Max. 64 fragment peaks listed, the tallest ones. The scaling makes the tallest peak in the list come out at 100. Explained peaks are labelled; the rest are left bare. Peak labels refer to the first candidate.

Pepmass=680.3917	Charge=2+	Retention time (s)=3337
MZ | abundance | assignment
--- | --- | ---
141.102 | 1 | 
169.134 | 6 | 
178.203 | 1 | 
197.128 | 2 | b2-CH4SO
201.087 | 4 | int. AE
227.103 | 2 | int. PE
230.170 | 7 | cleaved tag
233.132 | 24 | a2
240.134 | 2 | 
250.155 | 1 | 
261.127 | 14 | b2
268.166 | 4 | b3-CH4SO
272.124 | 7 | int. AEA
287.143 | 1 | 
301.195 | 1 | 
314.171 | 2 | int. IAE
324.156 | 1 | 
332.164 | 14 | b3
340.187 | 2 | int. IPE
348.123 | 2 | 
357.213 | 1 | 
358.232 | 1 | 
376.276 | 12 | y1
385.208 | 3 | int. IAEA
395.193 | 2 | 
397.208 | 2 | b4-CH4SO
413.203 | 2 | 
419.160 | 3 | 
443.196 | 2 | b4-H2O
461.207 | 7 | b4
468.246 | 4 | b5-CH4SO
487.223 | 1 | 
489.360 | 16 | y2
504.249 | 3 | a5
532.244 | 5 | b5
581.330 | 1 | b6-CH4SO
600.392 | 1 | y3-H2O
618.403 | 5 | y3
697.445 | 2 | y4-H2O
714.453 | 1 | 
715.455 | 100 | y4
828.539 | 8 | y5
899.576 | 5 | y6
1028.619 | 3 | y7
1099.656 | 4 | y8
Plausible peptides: {"M[Oxidation]IAEAIPELK[TMT6plex]": "very strong, 99%"}
Modifications: oxidation on M1 and a TMT 6/10/11-plex tag on K10; Precursor mass error: +0.5 ppm; Intensity explained: 90%; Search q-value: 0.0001; From protein: Malate dehydrogenase, mitochondrial (Mdh2, P08249); Protein positions: 315-324; Taxon: Mus musculus; Neutral mass: 1358.769 Da

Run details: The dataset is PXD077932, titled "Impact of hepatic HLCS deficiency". Taxonomy: Mus musculus. Digestion: trypsin. Tandem mass spectra were obtained on Orbitrap Fusion Lumos by means of HCD fragmentation.